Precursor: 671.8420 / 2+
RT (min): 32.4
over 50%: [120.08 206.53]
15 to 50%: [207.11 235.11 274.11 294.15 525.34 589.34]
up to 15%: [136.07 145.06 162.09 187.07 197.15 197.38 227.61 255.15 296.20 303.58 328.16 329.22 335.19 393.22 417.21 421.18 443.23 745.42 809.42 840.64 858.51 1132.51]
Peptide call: FSGEIGYPVVM(+15.99)K
Conf.: very high, 99%
Alternative assignments: none close
Mods: oxidation on M11; Chemical formula: C62H95N13O18S; Error: +4.1 ppm; Explained intensity: 65%; Cleavages seen: 6 of 11; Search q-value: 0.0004; Taxon: Pyrococcus furiosus; Measured neutral mass: 1341.669 Da; Residues whose order the peaks leave open: F1-S2, G3-E4, G6-Y7, P8-V9, M11-K12
Fragment ions: 120.08 -> imm(F), 136.07 -> imm(Y), 145.06 -> internal-SG, 187.07 -> internal-GE, 207.11 -> a2, 235.11 -> b2, 294.15 -> y2, 296.20 -> internal-PVV, 329.22 -> y3-64, 393.22 -> y3, 421.18 -> b4, 525.34 -> y5-64, 589.34 -> y5, 745.42 -> y7-64, 809.42 -> y7, 858.51 -> y8-64

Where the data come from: The sample under study is from Pyrococcus furiosus. Sample details: material: His-tag affinity eluate from cell lysate; genotype: His-tagged rpoD (RNA polymerase subunit D); treatment: pulldown bait: His-tagged RNA polymerase; time: 12 hours growth; medium: half-strength SME with yeast extract, peptone, pyruvate; setting: 95 °C, anaerobic. Proteins were digested with trypsin. Instrument used: Q Exactive HF.